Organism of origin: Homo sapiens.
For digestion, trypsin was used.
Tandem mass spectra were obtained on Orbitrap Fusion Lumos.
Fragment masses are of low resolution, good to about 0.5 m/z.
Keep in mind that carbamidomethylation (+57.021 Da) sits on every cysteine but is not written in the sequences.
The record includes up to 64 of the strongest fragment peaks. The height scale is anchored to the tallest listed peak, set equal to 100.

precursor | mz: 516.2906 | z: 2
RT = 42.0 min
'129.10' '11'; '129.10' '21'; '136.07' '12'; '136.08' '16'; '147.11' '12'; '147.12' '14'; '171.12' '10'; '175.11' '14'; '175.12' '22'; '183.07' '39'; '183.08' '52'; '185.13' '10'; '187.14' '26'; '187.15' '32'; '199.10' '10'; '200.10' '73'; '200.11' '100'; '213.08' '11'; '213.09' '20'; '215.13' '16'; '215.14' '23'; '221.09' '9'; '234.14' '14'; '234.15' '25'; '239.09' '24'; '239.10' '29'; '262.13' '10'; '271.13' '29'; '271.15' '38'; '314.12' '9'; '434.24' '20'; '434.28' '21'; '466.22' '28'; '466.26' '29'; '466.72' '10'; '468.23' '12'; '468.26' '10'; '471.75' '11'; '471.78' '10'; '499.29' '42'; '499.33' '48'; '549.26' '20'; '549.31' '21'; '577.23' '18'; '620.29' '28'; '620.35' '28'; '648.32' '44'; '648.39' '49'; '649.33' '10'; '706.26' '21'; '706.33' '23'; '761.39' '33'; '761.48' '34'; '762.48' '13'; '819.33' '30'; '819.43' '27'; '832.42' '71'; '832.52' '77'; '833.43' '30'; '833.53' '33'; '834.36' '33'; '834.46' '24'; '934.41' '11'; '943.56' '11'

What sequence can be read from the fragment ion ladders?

For the precursor at m/z 516.2906 in charge state 2+, the neutral mass is 1030.567 Da.

y series, C-terminal residue first, counted from water plus a proton (19.018):
y1 147.12: +128.10 = K/Q
y2 234.15: +87.03 = S
y4 434.28: +200.13 = a gap, perhaps A + E, or L/I + S, or T + V
y5 549.31: +115.03 = D
y6 648.39: +99.08 = V
y7 761.48: +113.09 = L/I
y8 832.52: +71.04 = A
What is left from the last y ion to MH+: 199.05 = a gap, perhaps A + K/Q

b series, N-terminal residue first, counted from a proton (1.007):
b2 200.11: +199.10 = a gap, perhaps A + K/Q
b3 271.15: +71.04 = A

The steps fix (199.10 Da)ALVD(200.13 Da)S(K/Q), where a mass stands for residues that they leave open. Each L may be isoleucine.

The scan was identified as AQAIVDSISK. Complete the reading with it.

199.10 Da is AQ, whose residues add up to 199.096.
200.13 Da is SI, whose residues add up to 200.116.
Peptide mass: 1030.566 Da (calculated).

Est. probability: 0.99
Peak identities:
129.10 y1-H2O
147.12 y1
183.08 b2-NH3
200.11 b2
234.15 y2
271.15 b3
434.28 y4
466.26 b5-NH3
549.31 y5
648.39 y6
649.33 y6 isotope
761.48 y7
762.48 y7 isotope
832.52 y8
833.43 y8 isotope
943.56 y9-NH3